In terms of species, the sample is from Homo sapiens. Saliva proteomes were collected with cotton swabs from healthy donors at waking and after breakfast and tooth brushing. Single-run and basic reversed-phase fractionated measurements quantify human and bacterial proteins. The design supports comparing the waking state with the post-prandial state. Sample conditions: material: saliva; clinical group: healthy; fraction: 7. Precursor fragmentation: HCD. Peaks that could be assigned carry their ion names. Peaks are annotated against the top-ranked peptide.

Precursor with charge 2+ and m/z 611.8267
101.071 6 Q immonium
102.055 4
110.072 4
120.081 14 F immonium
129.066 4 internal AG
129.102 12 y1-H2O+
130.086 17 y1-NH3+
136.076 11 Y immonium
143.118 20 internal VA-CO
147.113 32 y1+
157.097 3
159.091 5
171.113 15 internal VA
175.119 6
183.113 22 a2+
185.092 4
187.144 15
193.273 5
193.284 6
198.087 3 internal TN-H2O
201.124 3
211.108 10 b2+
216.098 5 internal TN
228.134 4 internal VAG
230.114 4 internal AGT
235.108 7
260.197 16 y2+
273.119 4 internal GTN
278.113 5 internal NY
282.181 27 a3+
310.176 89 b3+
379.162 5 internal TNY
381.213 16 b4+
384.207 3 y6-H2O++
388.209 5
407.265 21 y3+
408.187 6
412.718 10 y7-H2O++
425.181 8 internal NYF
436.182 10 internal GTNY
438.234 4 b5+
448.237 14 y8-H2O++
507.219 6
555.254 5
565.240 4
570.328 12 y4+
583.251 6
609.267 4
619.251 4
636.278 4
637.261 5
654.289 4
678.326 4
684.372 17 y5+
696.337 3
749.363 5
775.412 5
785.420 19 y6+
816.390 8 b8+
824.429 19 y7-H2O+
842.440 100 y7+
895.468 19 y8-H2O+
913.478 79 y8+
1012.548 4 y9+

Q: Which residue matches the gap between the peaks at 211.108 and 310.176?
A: Measured gap 99.068 versus residue mass 99.068: a match to valine (V).

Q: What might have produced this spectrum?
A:
- [-17.0265]-QVVAGTNYFIK | 99%

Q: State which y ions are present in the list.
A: y1, y2, y3, y4, y5, y6, y7, y8 and y9.

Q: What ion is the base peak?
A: m/z 842.440 represents y7+, namely the last 7 residues (GTNYFIK), charge 1+.

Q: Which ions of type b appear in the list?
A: b2, b3, b4, b5 and b8.

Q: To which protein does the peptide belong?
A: Cystatin-B (CSTB, P04080), residues 46 to 56.